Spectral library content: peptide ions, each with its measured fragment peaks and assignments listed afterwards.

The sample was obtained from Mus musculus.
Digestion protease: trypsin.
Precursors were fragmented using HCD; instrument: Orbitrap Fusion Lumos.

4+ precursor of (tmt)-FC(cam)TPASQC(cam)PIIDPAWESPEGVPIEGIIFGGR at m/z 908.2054
133.043[7] imm. C(cam)
159.092[11] imm. W
183.149[26] internal PI-CO
211.144[12] internal PI
227.103[7] internal PE
284.124[18] internal DPA
355.177[6] internal PAW
355.198[7]
371.175[6] internal C(cam)PI
397.209[6] internal IDPA
436.231[7] y4+
439.256[13] internal PIID
484.220[7] internal PAWE
510.293[5] internal PIEGI
537.270[11] b2+
549.315[9] y5+
571.252[6] internal PAWES
591.269[9]
610.323[7] a3+
638.318[38] b3+
719.421[23] y7+
778.412[6] a5+
806.408[28] b5+
848.463[22] y8+
875.428[6] b6-H2O+
893.440[18] b6+
961.547[7] y9+
1003.487[6] b7-H2O+
1021.498[24] b7+
1058.600[100] y10+
1090.520[6]
1153.533[11] a8+
1181.529[23] b8+
1214.690[9] y12+
1391.668[5] b10+
1440.785[17] y14+
1441.788[19] y14+ isotope
1527.817[8] y15+
1528.820[10] y15+ isotope
1619.776[6] b12+
Conf.: near certain, 99%

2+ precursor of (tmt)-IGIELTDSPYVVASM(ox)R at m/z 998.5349
175.119[6] y1+
178.202[7]
230.170[34] tag ion
315.260[14] a1+
343.255[12] b1+
400.276[15] b2+
485.366[8] a3+
513.360[10] b3+
614.408[4] a4+
642.403[20] b4+
755.487[8] b5+
856.535[4] b6+
874.479[6] y8-CH4SO+
958.033[8]
961.511[32] y9-CH4SO+
962.514[35] y9-CH4SO+ isotope
967.038[100]
971.561[20] b7+
991.524[4]
1040.583[5] b8-H2O+
1041.586[5] b8-H2O+ isotope
1058.594[12] b8+
1076.538[4] y10-CH4SO+
1077.541[4] y10-CH4SO+ isotope
1177.586[5] y11-CH4SO+
1178.588[8]
1290.677[5] y12-CH4SO+
1291.678[10]
1318.710[4] b10+
1319.713[9]
1418.782[7]
1419.711[4] y13-CH4SO+
1420.715[11]
1517.849[4]
1533.799[4]
1589.818[6] y15-CH4SO+
1590.820[26]
1703.904[7]
1774.942[11]
1777.951[13]
Conf.: near certain, 99%

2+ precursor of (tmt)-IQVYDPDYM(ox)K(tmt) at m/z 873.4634
136.076[3] imm. Y
178.200[5]
188.160[4]
230.170[68] tag ion
260.205[4]
273.213[6]
301.244[7]
315.260[21] a1+
343.255[29] b1+
376.276[19] y1+
443.318[5] a2+
458.282[4]
459.314[12] y2-CH4SO+
471.313[47] b2+
542.387[13] a3+
570.382[26] b3+
622.377[34] y3-CH4SO+
677.329[3]
680.338[3]
686.375[5] y3+
705.451[7] a4+
733.445[16] b4+
737.404[3] y4-CH4SO+
776.487[5]
834.456[100] y5-CH4SO+
841.464[56] prec-CH4SO++
848.472[100] b5+
898.454[12] y5+
949.484[11] y6-CH4SO+
1060.552[20] b7+
1112.547[14] y7-CH4SO+
1195.620[13] a8+
1211.615[6] y8-CH4SO+
1223.615[5] b8+
1322.647[4]
1339.674[7] y9-CH4SO+
1452.756[3]
1523.794[3]
1524.790[7]
1527.800[8]
Conf.: near certain, 99%